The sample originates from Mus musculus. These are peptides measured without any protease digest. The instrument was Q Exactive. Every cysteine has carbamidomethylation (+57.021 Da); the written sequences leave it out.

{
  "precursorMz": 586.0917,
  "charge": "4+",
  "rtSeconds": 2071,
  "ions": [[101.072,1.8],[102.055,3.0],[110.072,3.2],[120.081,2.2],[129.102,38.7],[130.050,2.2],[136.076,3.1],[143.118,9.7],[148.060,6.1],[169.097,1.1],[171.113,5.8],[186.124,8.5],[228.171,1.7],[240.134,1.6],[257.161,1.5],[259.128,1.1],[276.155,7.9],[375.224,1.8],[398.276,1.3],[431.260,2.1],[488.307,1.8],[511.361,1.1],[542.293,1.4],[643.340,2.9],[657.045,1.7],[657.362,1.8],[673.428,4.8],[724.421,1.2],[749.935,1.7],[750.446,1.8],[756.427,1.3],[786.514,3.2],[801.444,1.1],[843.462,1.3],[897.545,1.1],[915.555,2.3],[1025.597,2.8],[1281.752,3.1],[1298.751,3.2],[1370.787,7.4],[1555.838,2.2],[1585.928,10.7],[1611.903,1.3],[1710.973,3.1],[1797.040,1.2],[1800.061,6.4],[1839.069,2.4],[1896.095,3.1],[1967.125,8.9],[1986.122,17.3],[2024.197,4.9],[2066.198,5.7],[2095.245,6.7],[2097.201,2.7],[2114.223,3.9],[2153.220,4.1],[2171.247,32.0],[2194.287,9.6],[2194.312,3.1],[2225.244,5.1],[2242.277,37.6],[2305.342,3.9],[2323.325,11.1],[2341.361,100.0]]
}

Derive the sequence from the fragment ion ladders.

The precursor at m/z 586.0917 with charge 4+ has a neutral mass of 2340.338 Da.

y ladder, read from the C-terminal end, beginning with water plus a proton (19.018):
y1 148.060: +129.042 = E
y2 276.155: +128.095 = K
y3 375.224: +99.069 = V
y4 488.307: +113.083 = L/I
y6 673.428: +185.121 = perhaps G + K (order unknown)
y7 786.514: +113.086 = L/I
y8 915.555: +129.041 = E
y? 1370.787: +455.232 = unidentified residues
y? 1585.928: +215.141 = perhaps K + S (order unknown)
y? 1800.061: +214.133 = perhaps L/I + T (order unknown)
y? 1986.122: +186.061 = perhaps W, or A + D, or E + G (order unknown)
y? 2114.223: +128.101 = K
y? 2171.247: +57.024 = G
y? 2242.277: +71.030 = A
MH+ minus the last y ion: 99.07 = V

Take a proton (1.007) as the start and read the b series from the N-terminus:
b2 171.113: +170.106 = perhaps A + V, or G + L/I (order unknown)
b? 542.293: +371.180 = unidentified residues
b? 643.340: +101.047 = T
b? 756.427: +113.087 = L/I
b? 843.462: +87.035 = S
b? 1298.751: +455.289 = unidentified residues
b? 1555.838: +257.087 = perhaps C(+57.02) + P, or E + Q (order unknown)
b? 1967.125: +411.287 = unidentified residues
b? 2066.198: +99.073 = V
b? 2194.287: +128.089 = K
Subtract the last b ion from the whole peptide (MH+, less water): 129.05 = E

From b 843.462, y 1370.787 and the neutral mass: 128.10 = K
From b 1298.751, y 1370.787 and the neutral mass: 327.19 = unidentified residues
From b 1298.751, y 915.555 and the neutral mass: 128.05 = Q

What the steps support is VAGK[186.061 Da]TLSK[327.19 Da]QEL[185.121 Da]LVKE; they leave the rest open. L stands for leucine or isoleucine, which have the same mass.

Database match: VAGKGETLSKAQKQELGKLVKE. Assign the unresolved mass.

GE accounts for the 186.061 gap (calc. 186.064).
AQK accounts for the 327.19 gap (calc. 327.191).
GK accounts for the 185.121 gap (calc. 185.116).
Peptide mass: 2340.338 Da (calculated).

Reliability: confident
Peaks accounted for:
imm Q 101.072
imm E 102.055
y1-18 130.050
a2 143.118
y1 148.060
b2 171.113
int. GK 186.124
int. VK 228.171
int. QK 257.161
y2-17 259.128
y2 276.155
y3 375.224
int. GKLV 398.276
y4 488.307
b6 542.293
b7 643.340
y6 673.428
y20^3+ 724.421
b8 756.427
y7 786.514
b9 843.462
y8-18 897.545
y8 915.555
y9-18 1025.597
y11-18 1281.752
b13 1298.751
y12 1370.787
b15 1555.838
y14 1585.928
y16 1800.061
b19 1967.125
y18 1986.122
b20 2066.198
y19-17 2097.201
y19 2114.223
y20-18 2153.220
y20 2171.247
b21 2194.287
y21-17 2225.244
y21 2242.277